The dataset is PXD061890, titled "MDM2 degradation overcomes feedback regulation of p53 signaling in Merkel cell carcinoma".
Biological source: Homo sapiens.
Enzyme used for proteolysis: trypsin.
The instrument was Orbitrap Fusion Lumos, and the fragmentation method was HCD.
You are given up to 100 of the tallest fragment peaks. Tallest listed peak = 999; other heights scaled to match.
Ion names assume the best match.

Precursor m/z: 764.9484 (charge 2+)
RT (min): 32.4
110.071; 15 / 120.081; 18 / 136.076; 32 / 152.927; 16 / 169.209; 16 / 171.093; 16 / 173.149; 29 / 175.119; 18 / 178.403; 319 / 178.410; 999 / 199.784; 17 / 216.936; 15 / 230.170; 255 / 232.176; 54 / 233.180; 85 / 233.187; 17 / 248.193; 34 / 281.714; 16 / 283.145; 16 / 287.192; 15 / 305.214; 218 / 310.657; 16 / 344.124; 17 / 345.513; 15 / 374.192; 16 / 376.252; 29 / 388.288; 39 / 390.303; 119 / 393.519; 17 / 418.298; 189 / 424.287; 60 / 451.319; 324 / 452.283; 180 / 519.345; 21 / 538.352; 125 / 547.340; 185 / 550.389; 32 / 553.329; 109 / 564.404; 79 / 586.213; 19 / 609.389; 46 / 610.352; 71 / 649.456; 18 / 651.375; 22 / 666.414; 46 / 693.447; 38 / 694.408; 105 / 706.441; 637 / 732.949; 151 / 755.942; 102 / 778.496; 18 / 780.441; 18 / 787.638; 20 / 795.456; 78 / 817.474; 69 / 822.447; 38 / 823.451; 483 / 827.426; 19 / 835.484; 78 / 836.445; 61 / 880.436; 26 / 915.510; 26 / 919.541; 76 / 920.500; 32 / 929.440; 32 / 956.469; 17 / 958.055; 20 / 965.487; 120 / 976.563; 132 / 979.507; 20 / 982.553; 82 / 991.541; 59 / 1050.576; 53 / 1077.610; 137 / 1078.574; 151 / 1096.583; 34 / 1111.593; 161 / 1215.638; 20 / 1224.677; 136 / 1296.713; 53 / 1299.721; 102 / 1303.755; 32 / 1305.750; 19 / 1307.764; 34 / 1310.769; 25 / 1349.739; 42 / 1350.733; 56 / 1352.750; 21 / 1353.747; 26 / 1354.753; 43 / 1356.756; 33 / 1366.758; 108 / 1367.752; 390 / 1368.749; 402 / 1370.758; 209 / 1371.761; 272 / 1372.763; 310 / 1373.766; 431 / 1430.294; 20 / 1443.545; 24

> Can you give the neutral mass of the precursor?
With 1.00728 as the proton mass, (m/z − 1.00728) × 2 = 1527.882 Da.

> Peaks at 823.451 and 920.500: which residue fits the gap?
That is a gap of 97.049, so it matches proline (P) (residue mass 97.053).

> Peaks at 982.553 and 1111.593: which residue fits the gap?
Peak-to-peak difference 129.040; matches glutamate (E), residue mass 129.043.

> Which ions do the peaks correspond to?
451.319 y(1)
538.352 y(2)
609.389 y(3)
706.441 y(4)
835.484 y(5)
982.553 y(6)
1111.593 y(7)
418.298 b(1)
547.340 b(2)
694.408 b(3)
823.451 b(4)
920.500 b(5)
991.541 b(6)
1078.574 b(7)
817.474 y(5)-H2O
390.303 a(1)
519.345 a(2)
666.414 a(3)
795.456 a(4)
1050.576 a(7)
755.942 precursor-H2O(2+)
120.081 imm F
305.214 intact tag

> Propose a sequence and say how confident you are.
[TMTpro]-IEFEPASK[TMTpro] (prob. 0.99)